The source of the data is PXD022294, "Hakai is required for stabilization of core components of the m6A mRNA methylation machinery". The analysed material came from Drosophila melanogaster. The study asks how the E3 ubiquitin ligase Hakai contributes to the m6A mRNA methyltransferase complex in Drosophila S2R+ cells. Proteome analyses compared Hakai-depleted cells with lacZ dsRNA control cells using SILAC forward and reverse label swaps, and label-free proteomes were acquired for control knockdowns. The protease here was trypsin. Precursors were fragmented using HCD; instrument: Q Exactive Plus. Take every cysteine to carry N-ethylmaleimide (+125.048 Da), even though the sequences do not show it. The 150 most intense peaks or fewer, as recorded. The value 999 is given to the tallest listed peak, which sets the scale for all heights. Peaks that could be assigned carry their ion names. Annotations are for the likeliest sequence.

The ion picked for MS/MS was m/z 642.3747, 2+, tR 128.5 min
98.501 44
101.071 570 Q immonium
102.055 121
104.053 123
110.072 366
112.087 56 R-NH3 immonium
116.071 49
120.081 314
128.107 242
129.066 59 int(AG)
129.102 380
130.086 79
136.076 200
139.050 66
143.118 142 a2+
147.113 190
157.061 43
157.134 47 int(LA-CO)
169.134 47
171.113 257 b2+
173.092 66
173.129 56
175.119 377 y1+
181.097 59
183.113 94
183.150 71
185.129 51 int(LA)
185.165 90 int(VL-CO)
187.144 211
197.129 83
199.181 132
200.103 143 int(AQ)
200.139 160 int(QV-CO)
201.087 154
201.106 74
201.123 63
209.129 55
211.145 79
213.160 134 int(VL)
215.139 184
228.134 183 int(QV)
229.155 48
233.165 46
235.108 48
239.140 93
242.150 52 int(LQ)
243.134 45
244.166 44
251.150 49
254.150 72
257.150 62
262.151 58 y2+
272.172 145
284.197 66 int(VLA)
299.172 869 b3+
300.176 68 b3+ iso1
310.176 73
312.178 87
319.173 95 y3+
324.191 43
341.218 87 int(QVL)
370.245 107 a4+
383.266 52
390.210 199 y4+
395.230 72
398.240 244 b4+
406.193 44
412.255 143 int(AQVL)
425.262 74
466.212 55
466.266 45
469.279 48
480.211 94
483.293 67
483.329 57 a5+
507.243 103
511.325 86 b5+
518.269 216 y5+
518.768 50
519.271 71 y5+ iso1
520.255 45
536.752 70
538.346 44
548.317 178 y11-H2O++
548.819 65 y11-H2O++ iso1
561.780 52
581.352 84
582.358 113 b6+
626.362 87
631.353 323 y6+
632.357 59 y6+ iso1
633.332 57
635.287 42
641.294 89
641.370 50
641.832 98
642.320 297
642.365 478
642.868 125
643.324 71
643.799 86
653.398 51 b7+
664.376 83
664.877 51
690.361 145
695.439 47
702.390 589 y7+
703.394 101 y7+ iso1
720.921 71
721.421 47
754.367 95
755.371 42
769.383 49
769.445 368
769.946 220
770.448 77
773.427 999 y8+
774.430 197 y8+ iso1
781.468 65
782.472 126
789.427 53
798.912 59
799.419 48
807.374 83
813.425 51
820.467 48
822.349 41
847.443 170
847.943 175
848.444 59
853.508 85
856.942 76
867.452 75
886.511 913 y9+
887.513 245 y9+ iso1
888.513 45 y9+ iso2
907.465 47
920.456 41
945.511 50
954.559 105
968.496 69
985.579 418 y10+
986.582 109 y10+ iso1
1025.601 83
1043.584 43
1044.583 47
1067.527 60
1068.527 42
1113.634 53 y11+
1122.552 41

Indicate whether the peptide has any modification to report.
No reportable modification.

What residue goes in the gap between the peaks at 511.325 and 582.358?
Delta = 71.033; match: alanine (A) (residue mass 71.037).

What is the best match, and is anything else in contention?
#1 VAQVLAALQAGSR [99%]